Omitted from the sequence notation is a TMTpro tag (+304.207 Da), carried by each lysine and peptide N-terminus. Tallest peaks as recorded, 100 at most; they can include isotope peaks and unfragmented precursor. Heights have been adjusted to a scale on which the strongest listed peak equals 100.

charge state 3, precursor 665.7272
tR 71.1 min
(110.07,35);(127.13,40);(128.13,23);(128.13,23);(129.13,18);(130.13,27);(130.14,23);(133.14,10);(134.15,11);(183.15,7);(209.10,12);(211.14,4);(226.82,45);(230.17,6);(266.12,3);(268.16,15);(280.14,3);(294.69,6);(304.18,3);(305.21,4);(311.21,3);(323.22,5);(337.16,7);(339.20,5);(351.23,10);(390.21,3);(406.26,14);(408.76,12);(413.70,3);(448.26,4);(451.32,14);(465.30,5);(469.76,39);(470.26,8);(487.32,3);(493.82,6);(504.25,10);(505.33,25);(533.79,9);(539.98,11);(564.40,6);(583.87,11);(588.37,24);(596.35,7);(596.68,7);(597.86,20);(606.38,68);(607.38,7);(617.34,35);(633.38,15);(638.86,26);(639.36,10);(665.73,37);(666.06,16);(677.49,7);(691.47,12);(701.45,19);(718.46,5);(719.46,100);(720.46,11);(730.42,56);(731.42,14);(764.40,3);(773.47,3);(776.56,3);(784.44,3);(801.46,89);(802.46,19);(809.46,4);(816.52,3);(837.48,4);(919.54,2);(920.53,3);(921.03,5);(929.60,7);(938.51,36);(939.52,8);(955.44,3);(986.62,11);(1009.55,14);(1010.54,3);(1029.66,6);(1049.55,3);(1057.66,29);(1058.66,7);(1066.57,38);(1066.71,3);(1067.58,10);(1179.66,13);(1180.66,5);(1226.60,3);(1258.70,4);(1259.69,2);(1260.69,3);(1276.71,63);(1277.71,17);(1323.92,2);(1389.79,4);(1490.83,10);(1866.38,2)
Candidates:
* TVTLPLGAHAILNNTR (confidence 99%)
Mods: only the fixed ones
Mass error: +0.0 ppm
Bond coverage: 13 of 15
Order not shown by the fragments: N14-R16
Ions assigned: b4 at 719.46, y7 at 801.46, b3 at 606.38, y12 at 1276.71, y6 at 730.42, reporter at 127.13, y8^2 at 469.76, y10 at 1066.57, p^3 at 665.73, y8 at 938.51, y5 at 617.34, immonium H at 110.07, b8 at 1057.66, reporter at 130.13, y12^2 at 638.86, b2 at 505.33, b3-H2O at 588.37, reporter at 130.14, reporter at 128.13, reporter at 128.13, b9^2 at 597.86, y7 iso1 at 802.46, b4-H2O at 701.45, reporter at 129.13, y12 iso1 at 1277.71, p^3 iso1 at 666.06, internal PLG at 268.16, b10^2 at 633.38, y6 iso1 at 731.42, b1 at 406.26, y9 at 1009.55, y11 at 1179.66, a4 at 691.47, internal AH at 209.10, b4 iso1 at 720.46, b7 at 986.62, reporter at 134.15, y10 iso1 at 1067.58, reporter at 133.14, y4 at 504.25, y12^2 iso1 at 639.36, y14 at 1490.83, y10^2 at 533.79, y8^2 iso1 at 470.26, y8 iso1 at 939.52, internal LP-CO at 183.15, b8 iso1 at 1058.66, b3 iso1 at 607.38, internal GAHA at 337.16, b6 at 929.60, a8 at 1029.66, internal PLGA at 339.20, y11 iso1 at 1180.66, y13 at 1389.79, internal LP at 211.14, y12-H2O at 1258.70, cleaved tag at 305.21, b2-H2O at 487.32, internal AHA at 280.14, b5 at 816.52, internal GAH at 266.12, y7-NH3 at 784.44, y10-NH3 at 1049.55, y12-NH3 iso1 at 1260.69, y3 at 390.21, y12-NH3 at 1259.69

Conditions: Protein cleavage by trypsin. Note that the instrument was Orbitrap Fusion Lumos.